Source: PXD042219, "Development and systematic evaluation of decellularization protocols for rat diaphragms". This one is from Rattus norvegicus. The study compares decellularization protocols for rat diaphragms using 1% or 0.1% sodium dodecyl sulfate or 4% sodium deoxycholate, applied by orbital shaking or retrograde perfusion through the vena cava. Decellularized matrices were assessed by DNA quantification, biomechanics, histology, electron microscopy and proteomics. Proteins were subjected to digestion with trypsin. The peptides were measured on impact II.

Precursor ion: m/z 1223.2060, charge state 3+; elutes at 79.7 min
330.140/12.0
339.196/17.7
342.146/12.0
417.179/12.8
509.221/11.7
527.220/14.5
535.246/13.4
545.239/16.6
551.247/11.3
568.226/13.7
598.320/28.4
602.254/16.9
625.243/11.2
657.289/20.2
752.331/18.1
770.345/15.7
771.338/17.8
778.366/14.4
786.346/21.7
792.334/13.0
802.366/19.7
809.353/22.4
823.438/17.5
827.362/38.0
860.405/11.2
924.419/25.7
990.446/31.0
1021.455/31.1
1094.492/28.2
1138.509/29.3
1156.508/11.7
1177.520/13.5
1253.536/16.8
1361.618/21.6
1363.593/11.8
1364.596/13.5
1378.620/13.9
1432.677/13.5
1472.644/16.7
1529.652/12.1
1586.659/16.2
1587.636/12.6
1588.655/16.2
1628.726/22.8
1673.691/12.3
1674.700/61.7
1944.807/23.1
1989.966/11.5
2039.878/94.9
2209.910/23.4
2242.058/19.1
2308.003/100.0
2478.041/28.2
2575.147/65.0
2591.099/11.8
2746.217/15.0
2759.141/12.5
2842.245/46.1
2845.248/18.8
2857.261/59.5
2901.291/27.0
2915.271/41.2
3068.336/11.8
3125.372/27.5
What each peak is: 2039.878 (y19), 827.362 (b10), 990.446 (y8), 1094.492 (b13), 924.419 (b11), 2209.910 (y21), 1628.726 (b19), 809.353 (b10-H2O), 786.346 (y6), 1361.618 (b16), 657.289 (y5), 752.331 (b9-H2O), 602.254 (b7), 545.239 (b6), 1586.659 (y14), 770.345 (b9), 527.220 (b6-H2O), 417.179 (b5), 1673.691 (y15), 1529.652 (y13), 330.140 (b4), 1363.593 (y27-H2O²⁺), 3068.336 (b34)
Best candidate: GSQGSQGPAGPP[+15.9949]GPP[+15.9949]GPP[+15.9949]GPP[+15.9949]GVSGGGYDFGFEGDFYR (30%); or another sequence or form (70%)